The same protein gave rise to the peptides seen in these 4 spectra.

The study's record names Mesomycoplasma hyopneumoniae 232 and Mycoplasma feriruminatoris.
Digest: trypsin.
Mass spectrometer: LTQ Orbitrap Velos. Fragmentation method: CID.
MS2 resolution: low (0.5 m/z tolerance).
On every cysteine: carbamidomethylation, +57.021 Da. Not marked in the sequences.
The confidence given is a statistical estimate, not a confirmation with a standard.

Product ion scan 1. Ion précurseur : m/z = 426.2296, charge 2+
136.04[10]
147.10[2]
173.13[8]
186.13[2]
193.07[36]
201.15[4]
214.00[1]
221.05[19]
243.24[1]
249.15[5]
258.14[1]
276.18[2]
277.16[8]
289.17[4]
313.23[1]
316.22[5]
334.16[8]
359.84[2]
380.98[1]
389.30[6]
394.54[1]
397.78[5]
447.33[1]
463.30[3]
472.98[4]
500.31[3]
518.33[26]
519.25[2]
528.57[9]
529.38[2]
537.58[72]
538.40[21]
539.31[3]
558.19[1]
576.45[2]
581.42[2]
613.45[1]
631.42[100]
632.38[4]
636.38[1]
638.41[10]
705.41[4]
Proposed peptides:
  GYLEIEK	99%
Fragment annotation:
mz,ion
136.04,imm. Y
193.07,a2
221.05,b2
276.18,y2
334.16,b3
389.30,y3
397.78,y6^2
463.30,b4
500.31,y4-18
518.33,y4
519.25,y4 13C
631.42,y5
632.38,y5 13C
705.41,b6

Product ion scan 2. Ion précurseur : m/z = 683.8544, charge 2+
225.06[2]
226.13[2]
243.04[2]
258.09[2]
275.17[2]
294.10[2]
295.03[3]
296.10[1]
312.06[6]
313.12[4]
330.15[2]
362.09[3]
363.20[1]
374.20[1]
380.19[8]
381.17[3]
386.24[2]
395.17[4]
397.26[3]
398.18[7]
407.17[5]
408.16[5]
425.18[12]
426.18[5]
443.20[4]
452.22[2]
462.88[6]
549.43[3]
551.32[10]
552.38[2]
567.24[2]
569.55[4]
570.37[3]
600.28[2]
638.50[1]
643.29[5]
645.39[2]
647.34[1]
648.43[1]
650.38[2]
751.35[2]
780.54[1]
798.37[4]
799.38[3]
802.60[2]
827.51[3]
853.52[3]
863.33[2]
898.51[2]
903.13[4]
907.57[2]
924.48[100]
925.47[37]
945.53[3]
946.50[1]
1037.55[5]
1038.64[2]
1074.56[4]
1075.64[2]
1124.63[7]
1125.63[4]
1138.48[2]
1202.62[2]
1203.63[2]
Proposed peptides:
  QNSIPYLFEQK	99%
Fragment annotation:
mz,ion
225.06,b2-18
243.04,b2
275.17,y2
312.06,b3-18
386.24,y3-18
425.18,b4-18
443.20,b4
462.88,y7^2
551.32,y4
552.38,y4 13C
798.37,b7-18
827.51,y6
924.48,y7
925.47,y7 13C
945.53,b8-18
1037.55,y8
1038.64,y8 13C
1074.56,b9-18
1124.63,y9
1125.63,y9 13C
1202.62,b10-18

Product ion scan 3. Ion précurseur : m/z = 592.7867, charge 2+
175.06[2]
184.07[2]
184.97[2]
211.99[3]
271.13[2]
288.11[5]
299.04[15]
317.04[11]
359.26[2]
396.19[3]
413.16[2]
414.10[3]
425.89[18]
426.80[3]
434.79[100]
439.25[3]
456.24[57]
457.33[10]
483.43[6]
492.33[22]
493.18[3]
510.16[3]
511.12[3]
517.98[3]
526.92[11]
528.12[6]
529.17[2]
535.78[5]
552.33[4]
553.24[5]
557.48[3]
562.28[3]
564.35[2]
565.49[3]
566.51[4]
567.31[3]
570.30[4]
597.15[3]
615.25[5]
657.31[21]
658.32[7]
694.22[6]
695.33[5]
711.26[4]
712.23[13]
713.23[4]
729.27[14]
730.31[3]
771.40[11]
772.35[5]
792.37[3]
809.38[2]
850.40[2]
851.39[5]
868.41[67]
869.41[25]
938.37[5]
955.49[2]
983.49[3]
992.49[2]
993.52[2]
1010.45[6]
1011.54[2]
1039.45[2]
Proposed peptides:
  GGSDPNSNPALR	99%
Fragment annotation:
mz,ion
175.06,y1
184.07,b3-18
271.13,y2-17
288.11,y2
299.04,b4-18
317.04,b4
359.26,y3
396.19,b5-18
414.10,b5
425.89,y8-18^2
434.79,y8^2
439.25,y4-17
456.24,y4
457.33,y4 13C
492.33,y9^2
510.16,b6-18
526.92,y10-18^2
528.12,b6
529.17,b6 13C
535.78,y10^2
552.33,y5-18
553.24,y5-17
564.35,y11^2
570.30,y5
597.15,b7-18
615.25,b7
657.31,y6
658.32,y6 13C
711.26,b8-18
712.23,b8-17
713.23,b8-17 13C
729.27,b8
730.31,b8 13C
771.40,y7
772.35,y7 13C
850.40,y8-18
851.39,y8-17
868.41,y8
869.41,y8 13C
983.49,y9
1010.45,b11
1011.54,b11 13C

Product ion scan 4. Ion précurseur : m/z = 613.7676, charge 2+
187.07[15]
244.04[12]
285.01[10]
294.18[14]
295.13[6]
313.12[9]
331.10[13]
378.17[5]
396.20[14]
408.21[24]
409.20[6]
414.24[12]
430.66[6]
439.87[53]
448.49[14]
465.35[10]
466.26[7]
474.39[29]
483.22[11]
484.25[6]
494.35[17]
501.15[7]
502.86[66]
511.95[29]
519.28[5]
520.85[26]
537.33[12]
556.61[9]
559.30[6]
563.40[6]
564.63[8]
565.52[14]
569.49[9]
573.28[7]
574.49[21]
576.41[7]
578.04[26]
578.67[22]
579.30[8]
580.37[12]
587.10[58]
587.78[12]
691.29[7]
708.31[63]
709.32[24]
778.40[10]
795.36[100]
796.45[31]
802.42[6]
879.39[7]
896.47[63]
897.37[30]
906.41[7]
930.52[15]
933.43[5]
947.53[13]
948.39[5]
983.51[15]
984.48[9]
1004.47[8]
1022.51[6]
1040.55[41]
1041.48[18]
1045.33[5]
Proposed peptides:
  GEGSTSNGENFK	99%
Fragment annotation:
mz,ion
187.07,b2
244.04,b3
294.18,y2
313.12,b4-18
331.10,b4
408.21,y3
409.20,y3 13C
414.24,b5-18
439.87,y8-18^2
501.15,b6-18
520.85,y10^2
537.33,y4
691.29,y6-17
708.31,y6
709.32,y6 13C
795.36,y7
796.45,y7 13C
802.42,b9-17
879.39,y8-17
896.47,y8
897.37,y8 13C
933.43,b10
983.51,y9
984.48,y9 13C
1022.51,y10-18
1040.55,y10
1041.48,y10 13C

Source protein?
Probable transcriptional regulatory protein mhp472 (mhp472, Q9RGC3, Mesomycoplasma hyopneumoniae).

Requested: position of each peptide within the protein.
GGSDPNSNPALR (39-50), GEGSTSNGENFK (73-84), QNSIPYLFEQK (128-138), GYLEIEK (139-145).

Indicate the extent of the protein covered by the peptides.
42 out of 242 residues (17%).